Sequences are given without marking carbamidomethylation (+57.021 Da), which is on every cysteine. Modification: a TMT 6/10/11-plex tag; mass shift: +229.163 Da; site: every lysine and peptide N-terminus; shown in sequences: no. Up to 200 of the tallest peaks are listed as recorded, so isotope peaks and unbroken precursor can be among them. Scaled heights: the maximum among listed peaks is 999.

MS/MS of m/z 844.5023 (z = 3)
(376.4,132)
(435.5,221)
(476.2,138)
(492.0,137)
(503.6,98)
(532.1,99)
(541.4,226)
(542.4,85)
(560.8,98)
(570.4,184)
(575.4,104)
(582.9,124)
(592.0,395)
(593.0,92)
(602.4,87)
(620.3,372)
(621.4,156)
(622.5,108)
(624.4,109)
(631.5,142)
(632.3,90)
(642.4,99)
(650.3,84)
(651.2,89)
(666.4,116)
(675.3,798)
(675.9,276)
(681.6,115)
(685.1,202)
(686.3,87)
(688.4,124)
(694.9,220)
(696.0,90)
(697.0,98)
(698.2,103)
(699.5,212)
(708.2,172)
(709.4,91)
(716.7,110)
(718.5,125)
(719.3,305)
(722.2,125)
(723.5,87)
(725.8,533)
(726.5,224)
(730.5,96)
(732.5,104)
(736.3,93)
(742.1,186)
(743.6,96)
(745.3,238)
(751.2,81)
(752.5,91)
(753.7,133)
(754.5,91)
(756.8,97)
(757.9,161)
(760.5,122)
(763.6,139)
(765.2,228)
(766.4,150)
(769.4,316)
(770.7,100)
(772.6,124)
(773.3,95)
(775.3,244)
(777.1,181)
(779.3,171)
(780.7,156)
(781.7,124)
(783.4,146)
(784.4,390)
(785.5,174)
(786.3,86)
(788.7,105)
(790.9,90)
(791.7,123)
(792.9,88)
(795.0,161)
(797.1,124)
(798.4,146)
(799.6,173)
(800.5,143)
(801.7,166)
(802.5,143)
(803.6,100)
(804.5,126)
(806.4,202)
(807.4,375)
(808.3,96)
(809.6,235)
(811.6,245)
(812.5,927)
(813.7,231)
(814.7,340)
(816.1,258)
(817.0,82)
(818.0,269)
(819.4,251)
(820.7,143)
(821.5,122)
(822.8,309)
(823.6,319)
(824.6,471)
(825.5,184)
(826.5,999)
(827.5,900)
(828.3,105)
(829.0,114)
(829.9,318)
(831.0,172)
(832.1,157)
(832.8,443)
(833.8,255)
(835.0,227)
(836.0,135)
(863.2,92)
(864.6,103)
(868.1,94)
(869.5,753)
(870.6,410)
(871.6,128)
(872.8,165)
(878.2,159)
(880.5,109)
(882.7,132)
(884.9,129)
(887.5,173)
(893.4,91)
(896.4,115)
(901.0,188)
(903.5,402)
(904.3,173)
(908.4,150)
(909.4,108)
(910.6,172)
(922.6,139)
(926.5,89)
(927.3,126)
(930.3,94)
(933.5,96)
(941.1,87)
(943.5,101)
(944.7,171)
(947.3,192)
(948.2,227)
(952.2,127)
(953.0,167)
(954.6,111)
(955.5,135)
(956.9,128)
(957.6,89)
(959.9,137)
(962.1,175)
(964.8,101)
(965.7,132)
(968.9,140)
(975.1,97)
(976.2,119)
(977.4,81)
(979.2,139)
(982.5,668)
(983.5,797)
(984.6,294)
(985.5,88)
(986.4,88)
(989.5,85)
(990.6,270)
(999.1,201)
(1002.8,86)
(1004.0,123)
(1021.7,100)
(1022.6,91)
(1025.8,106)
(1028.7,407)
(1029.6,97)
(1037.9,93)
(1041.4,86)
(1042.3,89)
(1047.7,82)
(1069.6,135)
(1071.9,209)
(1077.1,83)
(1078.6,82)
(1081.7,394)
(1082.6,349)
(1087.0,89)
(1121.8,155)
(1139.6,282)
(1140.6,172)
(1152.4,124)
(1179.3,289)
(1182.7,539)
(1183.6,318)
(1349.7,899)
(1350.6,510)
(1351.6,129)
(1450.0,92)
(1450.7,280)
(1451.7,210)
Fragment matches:
mz,ion
476.2,y3
541.4,b3
542.4,b3 13C
642.4,b4
675.3,y12(2+)
699.5,b5
725.8,y13(2+)
812.5,b6
813.7,b6 13C
869.5,b7
870.6,b7 13C
922.6,b17(2+)
926.5,y7
979.2,b18(2+)
982.5,b8
983.5,y8
984.6,y8 13C
1028.7,b19(2+)
1081.7,b9
1082.6,y9
1121.8,b20(2+)
1139.6,y10
1140.6,y10 13C
1179.3,b21(2+)
1182.7,b10
1183.6,b10 13C
1349.7,y12
1350.6,y12 13C
1450.7,y13
1451.7,y13 13C
Best hit: VVITGIGLVTPLGVGTHLVWDR (confidence 99%)
Formula: C115[13C]4H196N29[15N]O30
Theoretical neutral mass: 2530.4838 Da
Matched intensity: 29%
Cleavages seen: 17 of 21
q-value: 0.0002
Organism: Homo sapiens

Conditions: Material from Homo sapiens was analysed. Sample details: strain: OCI-AML3; material: cells. Digestion protease: trypsin. Fragmented using CID. Low-resolution MS/MS; allow 0.5 m/z on fragment masses.